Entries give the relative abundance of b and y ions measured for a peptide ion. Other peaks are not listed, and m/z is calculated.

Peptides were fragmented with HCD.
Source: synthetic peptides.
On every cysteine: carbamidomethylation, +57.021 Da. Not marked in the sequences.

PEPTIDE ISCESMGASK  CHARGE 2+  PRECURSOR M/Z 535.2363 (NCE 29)
147.1128, 4 <y1>
201.1234, 25 <b2>
234.1448, 9 <y2>
305.1819, 4 <y3>
361.1540, 7 <b3>
362.2034, 15 <y4>
435.1782, 34 <y8++>
478.6942, 13 <y9++>
490.1966, 1 <b4>
493.2439, 8 <y5>
580.2759, 33 <y6>
709.3185, 36 <y7>
869.3492, 64 <y8>
956.3812, 100 <y9>

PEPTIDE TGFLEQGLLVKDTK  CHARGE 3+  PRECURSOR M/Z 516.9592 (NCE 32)
147.1128, 19 <y1>
159.0764, 41 <b2>
248.1605, 100 <y2>
295.6790, 1 <y5++>
306.1448, 39 <b3>
352.2211, 3 <y6++>
363.1874, 16 <y3>
408.7631, 1 <y7++>
419.2289, 5 <b4>
437.2738, 5 <y8++>
491.2824, 27 <y4>
501.3031, 17 <y9++>
565.8244, 36 <y10++>
590.3508, 27 <y5>
622.3665, 51 <y11++>
651.3586, 1 <b12++>
695.9006, 20 <y12++>
701.8824, 1 <b13++>
703.4349, 27 <y6>
724.4114, 22 <y13++>
733.3515, 3 <b7>
816.5189, 6 <y7>
846.4356, 1 <b8>
873.5404, 28 <y8>
959.5197, 1 <b9>
1001.5990, 10 <y9>
1130.6416, 9 <y10>
1243.7256, 1 <y11>
1301.7100, 1 <b12>

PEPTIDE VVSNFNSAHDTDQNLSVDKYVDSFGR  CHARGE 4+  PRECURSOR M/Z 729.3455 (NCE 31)
175.1190, 18 <y1>
199.1441, 66 <b2>
232.1404, 5 <y2>
286.1761, 4 <b3>
379.2088, 5 <y3>
466.2408, 39 <y4>
486.2509, 18 <y8++>
543.7643, 9 <y9++>
581.2678, 24 <y5>
593.2986, 7 <y10++>
636.8146, 19 <y11++>
680.3362, 31 <y6>
693.3566, 18 <y12++>
699.3275, 16 <y18+++>
752.0172, 5 <y20+++>
790.0315, 8 <y21+++>
814.4073, 10 <y14++>
839.0543, 13 <y22+++>
843.3995, 48 <y7>
877.0686, 9 <y23+++>
906.0793, 100 <y24+++>
922.4447, 16 <y16++>
939.1021, 15 <y25+++>
971.4945, 18 <y8>
979.9581, 14 <y17++>
1048.4875, 21 <y18++>
1084.0061, 7 <y19++>
1086.5215, 20 <y9>
1127.5222, 14 <y20++>
1185.5898, 14 <y10>
1272.6219, 21 <y11>

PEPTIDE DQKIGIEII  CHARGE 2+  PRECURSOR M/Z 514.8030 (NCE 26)
132.1019, 66 <y1>
244.0928, 18 <b2>
245.1860, 78 <y2>
392.7136, 23 <b7++>
485.2718, 17 <b4>
655.3774, 12 <b6>
784.4199, 100 <b7>
785.5131, 23 <y7>
897.5040, 33 <b8>

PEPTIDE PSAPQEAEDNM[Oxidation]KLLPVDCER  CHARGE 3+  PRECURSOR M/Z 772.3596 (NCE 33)
175.1190, 6 <y1>
185.0921, 14 <b2>
256.1292, 12 <b3>
388.1738, 5 <y6++>
464.1922, 14 <y3>
481.2405, 3 <b5>
579.2191, 6 <y4>
610.2831, 4 <b6>
678.2875, 3 <y5>
681.3203, 4 <b7>
695.8445, 3 <y11++>
714.3272, 2 <b13++>
753.3580, 2 <y12++>
775.3403, 100 <y6>
810.3629, 1 <b8>
853.3978, 5 <y14++>
888.4244, 35 <y7>
917.9191, 5 <y15++>
925.3898, 1 <b9>
981.9484, 2 <y16++>
1001.5084, 22 <y8>
1030.4749, 21 <y17++>
1039.4327, 2 <b10>
1065.9934, 3 <y18++>
1109.5094, 5 <y19++>
1129.6034, 5 <y9>
1390.6818, 2 <y11>